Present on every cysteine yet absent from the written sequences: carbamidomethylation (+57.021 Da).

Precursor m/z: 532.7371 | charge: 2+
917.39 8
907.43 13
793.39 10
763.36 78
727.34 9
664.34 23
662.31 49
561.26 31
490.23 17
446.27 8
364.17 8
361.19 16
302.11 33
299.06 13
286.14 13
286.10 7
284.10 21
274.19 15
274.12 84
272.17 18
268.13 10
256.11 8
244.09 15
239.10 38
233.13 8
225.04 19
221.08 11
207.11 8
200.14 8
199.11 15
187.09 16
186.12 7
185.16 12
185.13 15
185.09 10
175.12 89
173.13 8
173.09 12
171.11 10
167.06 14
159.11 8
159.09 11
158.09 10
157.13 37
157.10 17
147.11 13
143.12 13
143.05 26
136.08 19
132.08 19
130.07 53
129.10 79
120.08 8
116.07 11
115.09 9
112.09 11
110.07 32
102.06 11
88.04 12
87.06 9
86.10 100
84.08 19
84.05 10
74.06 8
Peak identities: y1 = 175.12, y3 = 361.19, y4 = 490.23, y5 = 561.26, y6 = 662.31, y7 = 763.36, b2 = 302.11, y1-NH3 = 158.09, b2-H2O = 284.10, a1 = 88.04, a2 = 274.12, immonium T = 74.06, immonium E-H2O = 84.05, immonium E = 102.06, immonium R-NH3 = 112.09, immonium W = 159.09
Likeliest peptide: DWTTAEADR
How sure: very high
Mods: none
Theoretical neutral mass: 1063.4571 Da
Mass error: +2.4 ppm
Share of listed intensity explained: 36%
Bonds covered: 6 of 8
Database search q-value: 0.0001
Protein: Geranylgeranyl pyrophosphate synthetase (GGPP synthetase) (GGPPSASE) (Geranylgeranyl diphosphate synthase) (fppS, Q0RQT4)
Protein positions: 296-304
Species: Frankia alni
Observed mass: 1063.460 Da
Residues whose order the peaks leave open: D1-W2, A7-D8

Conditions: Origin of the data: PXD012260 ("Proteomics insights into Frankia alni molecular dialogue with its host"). This sample is of Frankia alni ACN14a origin. Conditions of this sample: strain: ACN14a. Proteolysis was carried out with trypsin. The data come from Q Exactive.